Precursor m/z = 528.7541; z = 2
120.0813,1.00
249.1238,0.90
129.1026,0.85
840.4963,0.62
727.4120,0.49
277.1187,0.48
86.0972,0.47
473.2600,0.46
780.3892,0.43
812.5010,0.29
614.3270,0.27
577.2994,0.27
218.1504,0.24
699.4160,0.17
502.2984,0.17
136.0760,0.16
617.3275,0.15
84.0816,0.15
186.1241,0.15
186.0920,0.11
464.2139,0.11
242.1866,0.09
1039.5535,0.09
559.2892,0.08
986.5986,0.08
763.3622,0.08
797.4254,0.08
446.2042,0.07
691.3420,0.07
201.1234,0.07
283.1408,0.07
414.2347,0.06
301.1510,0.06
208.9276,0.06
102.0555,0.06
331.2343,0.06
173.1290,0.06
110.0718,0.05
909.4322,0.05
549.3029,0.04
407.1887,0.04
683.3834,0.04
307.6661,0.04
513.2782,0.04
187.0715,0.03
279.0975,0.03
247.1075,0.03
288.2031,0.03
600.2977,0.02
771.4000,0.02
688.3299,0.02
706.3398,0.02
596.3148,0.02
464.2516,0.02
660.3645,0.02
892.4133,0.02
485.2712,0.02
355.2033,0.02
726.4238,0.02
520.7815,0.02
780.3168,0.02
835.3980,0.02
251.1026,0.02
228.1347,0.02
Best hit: FEYDGKINA
P(correct): 99%
Theoretical neutral mass: 1055.4924 Da
Share of listed intensity explained: 48%
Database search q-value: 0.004
Order not fixed by the main ion series: G5-A9
Identified fragments:
120.0813,imm F
249.1238,a2
277.1187,b2
86.0972,imm L/I
780.3892,y7
502.2984,y5
136.0760,imm Y
617.3275,y6
84.0816,imm K-NH3
186.1241,int GK
464.2139,int YDGK
242.1866,int KI
763.3622,y7-NH3
414.2347,int DGKI
301.1510,int DGK
102.0555,imm E
909.4322,y8
187.0715,y2-NH3
279.0975,int YD
600.2977,y6-NH3
892.4133,y8-NH3
485.2712,y5-NH3
835.3980,b7-H2O
251.1026,int YD-CO
228.1347,int IN

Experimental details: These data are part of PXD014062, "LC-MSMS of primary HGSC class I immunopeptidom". The sample was obtained from Homo sapiens. Sample details: material: ovarian tumor tissue; clinical group: high-grade serous ovarian carcinoma; extract: MHC class I immunoprecipitated peptides (W6/32). There was no protease digestion in this experiment. For these measurements the instrument was Q Exactive HF.